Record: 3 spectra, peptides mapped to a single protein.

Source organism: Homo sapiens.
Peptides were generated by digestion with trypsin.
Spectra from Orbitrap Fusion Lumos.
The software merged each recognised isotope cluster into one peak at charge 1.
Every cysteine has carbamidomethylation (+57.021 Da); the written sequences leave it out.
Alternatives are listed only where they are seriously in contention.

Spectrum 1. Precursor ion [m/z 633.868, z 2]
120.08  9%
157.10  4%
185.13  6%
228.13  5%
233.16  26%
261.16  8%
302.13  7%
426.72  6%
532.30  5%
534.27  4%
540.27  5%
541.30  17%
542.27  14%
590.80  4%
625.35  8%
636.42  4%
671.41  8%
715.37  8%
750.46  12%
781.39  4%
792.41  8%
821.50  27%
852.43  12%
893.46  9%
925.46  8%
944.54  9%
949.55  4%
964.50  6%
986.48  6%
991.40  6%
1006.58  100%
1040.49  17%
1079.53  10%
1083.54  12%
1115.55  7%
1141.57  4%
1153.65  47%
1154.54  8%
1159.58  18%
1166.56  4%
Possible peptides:
- IFGQANTTLK[+8.0142]R[+10.0083] (confidence 99%)
Fragment matches:
F immonium	120.08
y1	185.13
a2	233.16
b2	261.16
p-NH3^2	625.35
y5	636.42
y6	750.46
y7	821.50
y8	949.55
y9	1006.58
y10	1153.65

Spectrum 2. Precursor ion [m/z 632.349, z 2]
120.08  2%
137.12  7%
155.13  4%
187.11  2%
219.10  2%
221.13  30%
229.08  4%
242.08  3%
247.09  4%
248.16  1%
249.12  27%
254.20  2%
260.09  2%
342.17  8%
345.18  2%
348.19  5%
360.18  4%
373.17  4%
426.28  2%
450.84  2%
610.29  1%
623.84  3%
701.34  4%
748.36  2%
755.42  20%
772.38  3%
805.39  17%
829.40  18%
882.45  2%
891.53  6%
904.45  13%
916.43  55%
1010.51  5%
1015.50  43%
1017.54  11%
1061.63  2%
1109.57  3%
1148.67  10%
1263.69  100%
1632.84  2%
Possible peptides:
- DSGLK[+8.0142]PFEQVK[+8.0142] (confidence 99%)
Fragment matches:
F immonium	120.08
y1-H2O	137.12
y1	155.13
b3-H2O	242.08
y2	254.20
b3	260.09
a4	345.18
b4	373.17
p-NH3^2	623.84
y6	755.42
b8	882.45
y7	891.53
b9	1010.51
y9	1061.63
b10	1109.57
y10	1148.67
p	1263.69

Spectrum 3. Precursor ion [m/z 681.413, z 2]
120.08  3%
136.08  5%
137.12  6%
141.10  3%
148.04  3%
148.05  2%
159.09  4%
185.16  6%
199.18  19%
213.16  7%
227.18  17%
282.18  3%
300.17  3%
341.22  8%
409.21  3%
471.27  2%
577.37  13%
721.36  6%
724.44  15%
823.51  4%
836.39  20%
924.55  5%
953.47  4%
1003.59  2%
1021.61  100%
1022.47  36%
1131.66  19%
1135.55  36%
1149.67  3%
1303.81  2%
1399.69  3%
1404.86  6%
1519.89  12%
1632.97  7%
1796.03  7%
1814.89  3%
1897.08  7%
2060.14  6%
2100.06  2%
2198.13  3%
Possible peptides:
- VLQPTVFPVVPR[+10.0083] (confidence 99%)
Fragment matches:
F immonium	120.08
a2	185.16
b2	213.16
y2	282.18
b3	341.22
y5	577.37
y6	724.44
y7	823.51
y8	924.55
y9-H2O	1003.59
y9	1021.61
y10-H2O	1131.66
y10	1149.67

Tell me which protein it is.
Long-chain-fatty-acid--CoA ligase 1 (ACSL1, P33121).

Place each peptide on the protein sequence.
VLQPTVFPVVPR (357-368), IFGQANTTLKR (377-387), DSGLKPFEQVK (644-654).

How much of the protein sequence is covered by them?
5% of the protein: 34 of 698 residues.